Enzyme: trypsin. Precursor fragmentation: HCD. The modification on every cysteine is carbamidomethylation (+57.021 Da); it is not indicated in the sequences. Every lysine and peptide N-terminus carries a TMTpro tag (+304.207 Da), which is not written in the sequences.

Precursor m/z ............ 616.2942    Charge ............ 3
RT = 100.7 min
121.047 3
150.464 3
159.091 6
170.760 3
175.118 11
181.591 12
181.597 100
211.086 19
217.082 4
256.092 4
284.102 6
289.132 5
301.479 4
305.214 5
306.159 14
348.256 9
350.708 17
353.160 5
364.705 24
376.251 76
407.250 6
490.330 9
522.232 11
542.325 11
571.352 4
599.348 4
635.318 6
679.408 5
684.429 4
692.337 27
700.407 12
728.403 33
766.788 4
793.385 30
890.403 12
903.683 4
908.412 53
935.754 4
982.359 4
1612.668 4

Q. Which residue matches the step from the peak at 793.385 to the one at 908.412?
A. Observed 115.027, residue mass 115.027, matched to aspartate (D).

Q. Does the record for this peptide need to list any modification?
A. Yes, this peptide has phosphorylation on S3.

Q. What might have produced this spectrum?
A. APS[Phospho]WIDTGLSEMR (prob. 99%)

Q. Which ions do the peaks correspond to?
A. 159.091 (Imm-W), 175.118 (y1), 217.082 (int. DT), 289.132 (y2-NH3), 305.214 (cleaved tag), 306.159 (y2), 348.256 (a1), 376.251 (b1), 522.232 (y4), 542.325 (b3-H3PO4), 635.318 (y5), 692.337 (y6), 728.403 (b4-H3PO4), 793.385 (y7), 890.403 (y8-H2O), 908.412 (y8)

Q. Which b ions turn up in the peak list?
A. b1.

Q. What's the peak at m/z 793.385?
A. That's y7 at m/z 793.385, in other words the last 7 residues (TGLSEMR), charge 1+.

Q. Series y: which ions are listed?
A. y1, y2, y4, y5, y6, y7 and y8.